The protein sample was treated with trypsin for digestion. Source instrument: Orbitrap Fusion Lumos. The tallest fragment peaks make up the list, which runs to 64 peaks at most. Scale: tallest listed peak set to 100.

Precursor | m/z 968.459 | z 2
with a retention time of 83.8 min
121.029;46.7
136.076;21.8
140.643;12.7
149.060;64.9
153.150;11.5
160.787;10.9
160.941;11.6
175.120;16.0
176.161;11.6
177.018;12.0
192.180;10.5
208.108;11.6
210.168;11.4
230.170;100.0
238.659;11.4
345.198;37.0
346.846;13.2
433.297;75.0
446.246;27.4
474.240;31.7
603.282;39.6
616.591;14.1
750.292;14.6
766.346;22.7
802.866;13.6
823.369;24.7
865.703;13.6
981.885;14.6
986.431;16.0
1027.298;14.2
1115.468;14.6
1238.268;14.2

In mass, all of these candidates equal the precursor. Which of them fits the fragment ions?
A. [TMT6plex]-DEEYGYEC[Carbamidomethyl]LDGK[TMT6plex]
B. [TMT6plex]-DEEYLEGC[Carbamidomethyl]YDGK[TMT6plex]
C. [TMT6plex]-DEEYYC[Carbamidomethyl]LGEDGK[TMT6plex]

[TMT6plex]-DEEYGYEC[Carbamidomethyl]LDGK[TMT6plex], listed as A. How many b and y ions match? 8 for A, 5 for B and 5 for C.

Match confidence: secure, 99%
Fragment ions: 433.297 = y2; 345.198 = b1; 474.240 = b2; 603.282 = b3; 766.346 = b4; 823.369 = b5; 986.431 = b6; 1115.468 = b7; 446.246 = a2; 136.076 = imm(Y); 230.170 = tag ion